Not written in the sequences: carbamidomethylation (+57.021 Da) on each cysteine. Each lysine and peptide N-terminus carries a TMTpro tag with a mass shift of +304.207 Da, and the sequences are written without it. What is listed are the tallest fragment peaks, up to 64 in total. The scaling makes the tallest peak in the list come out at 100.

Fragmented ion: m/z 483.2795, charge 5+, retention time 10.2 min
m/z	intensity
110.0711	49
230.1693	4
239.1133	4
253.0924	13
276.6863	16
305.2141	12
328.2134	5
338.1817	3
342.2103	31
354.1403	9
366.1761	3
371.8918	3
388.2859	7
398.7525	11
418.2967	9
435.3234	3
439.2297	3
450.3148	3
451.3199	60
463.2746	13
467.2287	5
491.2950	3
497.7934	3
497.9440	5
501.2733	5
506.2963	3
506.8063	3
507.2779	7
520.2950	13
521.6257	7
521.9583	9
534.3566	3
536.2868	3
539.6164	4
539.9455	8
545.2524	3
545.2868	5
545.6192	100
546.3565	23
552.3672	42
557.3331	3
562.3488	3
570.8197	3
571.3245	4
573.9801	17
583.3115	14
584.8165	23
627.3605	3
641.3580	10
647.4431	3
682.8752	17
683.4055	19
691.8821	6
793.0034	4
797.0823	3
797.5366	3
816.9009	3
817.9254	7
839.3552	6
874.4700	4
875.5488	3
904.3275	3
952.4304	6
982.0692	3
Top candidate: LQHLENELTHDIITK
Certainty: 0.99
Formula: C95[13C]14H180N24[15N]4O32
Calculated monoisotopic mass: 2411.3670 Da
Mass error: -2.4 ppm
Intensity explained: 75%
Residues the ladder does not order: none
Peaks accounted for:
- 110.0711: imm. H
- 239.1133: internal TH
- 253.0924: internal HD
- 276.6863: y2 2+
- 305.2141: cleaved tag
- 342.2103: b3 2+
- 354.1403: internal THD
- 366.1761: internal HDI
- 398.7525: b4 2+
- 418.2967: b1
- 451.3199: y1
- 463.2746: b5 2+
- 506.8063: y6-H2O 2+
- 507.2779: b10 3+
- 520.2950: b6 2+
- 534.3566: y2-H2O
- 545.6192: b11 3+
- 546.3565: b2
- 552.3672: y2
- 557.3331: y7-H2O 2+
- 583.3115: b12 3+
- 584.8165: b7 2+
- 641.3580: b8 2+
- 647.4431: y3-H2O
- 682.8752: b9-H2O 2+
- 691.8821: b9 2+
- 817.9254: b11 2+
- 874.4700: b12 2+
- 875.5488: y5-H2O

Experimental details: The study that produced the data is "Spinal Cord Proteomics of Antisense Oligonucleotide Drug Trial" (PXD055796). The sample was prepared from Homo sapiens. Conditions of this sample: run type: fraction series; material: spinal cord tissue; extract: high-pH reversed-phase peptide fraction; fraction: 86. The proteins underwent trypsin digestion. Spectra were acquired by HCD fragmentation; the instrument was Orbitrap Astral.